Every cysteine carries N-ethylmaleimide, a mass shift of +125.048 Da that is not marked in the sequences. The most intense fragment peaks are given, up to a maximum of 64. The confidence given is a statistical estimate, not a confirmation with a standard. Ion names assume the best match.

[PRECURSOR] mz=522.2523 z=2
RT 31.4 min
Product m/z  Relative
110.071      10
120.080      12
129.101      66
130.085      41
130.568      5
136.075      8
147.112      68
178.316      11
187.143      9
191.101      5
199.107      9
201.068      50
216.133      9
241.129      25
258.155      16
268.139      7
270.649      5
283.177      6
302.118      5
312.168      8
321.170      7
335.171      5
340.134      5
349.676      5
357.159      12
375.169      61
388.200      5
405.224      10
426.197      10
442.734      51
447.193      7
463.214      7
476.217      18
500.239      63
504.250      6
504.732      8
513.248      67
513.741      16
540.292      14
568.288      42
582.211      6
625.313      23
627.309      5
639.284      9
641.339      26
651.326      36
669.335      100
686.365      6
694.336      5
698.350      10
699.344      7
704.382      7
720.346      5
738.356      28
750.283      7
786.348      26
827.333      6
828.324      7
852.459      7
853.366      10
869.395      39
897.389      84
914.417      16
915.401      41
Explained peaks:
120.080: F immonium
129.101: y1-H2O
130.085: y1-NH3
136.075: Y immonium
147.112: y1
241.129: b2-NH3
258.155: b2
335.171: b5(2+)
357.159: y2-H2O
375.169: y2
388.200: b3-NH3
405.224: b3
463.214: y6-NH3(2+)
476.217: y3
513.248: p-H2O(2+)
513.741: p-NH3(2+)
540.292: a4
568.288: b4
639.284: y4
641.339: a5
651.326: b5-H2O
669.335: b5
786.348: y5
869.395: a6
897.389: b6
Shortlist:
1) TRFYTCK (near certain)
Molecular formula: C47H70N12O13S
Matched intensity: 62%
Measured neutral mass: 1042.490 Da

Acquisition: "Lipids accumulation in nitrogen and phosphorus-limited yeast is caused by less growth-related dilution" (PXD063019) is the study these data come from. The study's record names Yarrowia lipolytica and Rhodotorula toruloides. Conditions of this sample: strain: IFO0880; material: cells; method: label-free data-dependent acquisition, Orbitrap Fusion Lumos. The protease here was trypsin. The method of fragmentation was HCD.